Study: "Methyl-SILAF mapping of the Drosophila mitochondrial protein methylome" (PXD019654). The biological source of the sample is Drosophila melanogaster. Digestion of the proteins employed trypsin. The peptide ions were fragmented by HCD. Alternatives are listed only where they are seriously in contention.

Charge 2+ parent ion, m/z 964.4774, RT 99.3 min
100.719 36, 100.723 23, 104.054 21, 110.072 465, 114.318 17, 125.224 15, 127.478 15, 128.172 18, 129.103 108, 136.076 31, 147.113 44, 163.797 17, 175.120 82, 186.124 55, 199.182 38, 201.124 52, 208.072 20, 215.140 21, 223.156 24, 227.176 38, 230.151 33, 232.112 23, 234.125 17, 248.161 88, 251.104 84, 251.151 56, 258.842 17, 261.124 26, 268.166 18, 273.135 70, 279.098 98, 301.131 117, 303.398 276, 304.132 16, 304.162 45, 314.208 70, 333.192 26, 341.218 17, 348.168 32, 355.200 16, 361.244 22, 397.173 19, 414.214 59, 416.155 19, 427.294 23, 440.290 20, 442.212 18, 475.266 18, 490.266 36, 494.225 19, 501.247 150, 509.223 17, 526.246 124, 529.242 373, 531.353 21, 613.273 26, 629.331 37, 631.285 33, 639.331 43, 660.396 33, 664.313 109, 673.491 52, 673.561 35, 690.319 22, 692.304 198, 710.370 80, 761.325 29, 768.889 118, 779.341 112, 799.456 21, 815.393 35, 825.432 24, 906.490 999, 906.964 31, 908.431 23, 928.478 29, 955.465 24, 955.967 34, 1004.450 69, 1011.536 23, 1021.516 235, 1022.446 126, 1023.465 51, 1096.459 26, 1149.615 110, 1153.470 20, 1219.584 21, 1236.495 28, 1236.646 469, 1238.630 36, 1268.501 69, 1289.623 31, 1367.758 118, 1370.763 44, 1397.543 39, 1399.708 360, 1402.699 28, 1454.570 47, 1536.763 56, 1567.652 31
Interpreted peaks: {"immonium M": 104.05, "immonium H": 110.07, "immonium Y": 136.08, "y1": 175.12, "int(LH-CO)": 223.16, "a2": 251.10, "int(LH)": 251.15, "int(PVA)": 268.17, "int(HY-CO)": 273.14, "b2": 279.10, "int(HY)": 301.13, "int(VAIG)": 341.22, "int(YLH)": 414.21, "int(YSKD)": 494.23, "a4": 501.25, "y4-NH3": 509.22, "y4": 526.25, "b4": 529.24, "y5": 639.33, "a5": 664.31, "b5": 692.30, "y6": 710.37, "b6-H2O": 761.33, "y13++": 768.89, "b6": 779.34, "y14++": 825.43, "y8": 906.49, "y15++": 906.96, "precursor-H2O++": 955.47, "precursor-NH3++": 955.97, "b8-H2O": 1004.45, "y9": 1021.52, "y10": 1149.62, "y11": 1236.65, "b11": 1289.62, "y12": 1399.71, "b12": 1402.70, "y13": 1536.76}
Hits:
#1 DYLHYSKDPVAIGYMR	near certain
Modified residues: none
Theoretical neutral mass: 1926.9298 Da
Neutral mass: 1926.940 Da
Order not fixed by the main ion series: P9-V10, G13-M15